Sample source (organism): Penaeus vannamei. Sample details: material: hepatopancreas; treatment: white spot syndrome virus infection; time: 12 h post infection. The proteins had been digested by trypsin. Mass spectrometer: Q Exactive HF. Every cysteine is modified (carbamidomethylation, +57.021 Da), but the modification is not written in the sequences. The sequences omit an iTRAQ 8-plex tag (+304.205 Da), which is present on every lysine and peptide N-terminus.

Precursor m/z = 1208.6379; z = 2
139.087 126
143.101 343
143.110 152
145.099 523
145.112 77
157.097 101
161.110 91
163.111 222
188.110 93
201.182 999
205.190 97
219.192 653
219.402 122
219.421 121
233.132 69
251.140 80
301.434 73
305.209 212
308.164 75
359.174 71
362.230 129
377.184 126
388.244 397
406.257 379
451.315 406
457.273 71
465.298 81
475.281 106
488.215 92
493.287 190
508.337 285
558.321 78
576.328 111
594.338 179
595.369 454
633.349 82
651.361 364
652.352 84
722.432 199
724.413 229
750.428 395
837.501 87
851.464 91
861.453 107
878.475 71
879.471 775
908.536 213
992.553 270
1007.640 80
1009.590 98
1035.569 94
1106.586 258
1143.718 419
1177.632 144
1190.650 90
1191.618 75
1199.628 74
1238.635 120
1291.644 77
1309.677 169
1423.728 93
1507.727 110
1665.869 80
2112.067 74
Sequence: TSTGVEINAGGTN[Deamidated]ALESGK isolated at M+1, probable
Calculated mass: 2414.2750 Da | Matched intensity: 51% | Backbone bonds with an ion: 15 of 18 | Residues the ladder does not order: G10-N13
Annotation: y1 at 451.315, y2 at 508.337, y3 at 595.369, y4 at 724.413, y5 at 837.501, y6 at 908.536, y10 at 1238.635, y11 at 1309.677, y12 at 1423.728, y14 at 1665.869, b1 at 406.257, b2 at 493.287, b3 at 594.338, b4 at 651.361, b5 at 750.428, b6 at 879.471, b7 at 992.553, b8 at 1106.586, b9 at 1177.632, b13 at 1507.727, b2-H2O at 475.281, b3-H2O at 576.328, b4-H2O at 633.349, b6-H2O at 861.453, a2 at 465.298, a5 at 722.432, precursor-NH3²⁺ at 1199.628, GV internal at 157.097, intact tag at 305.209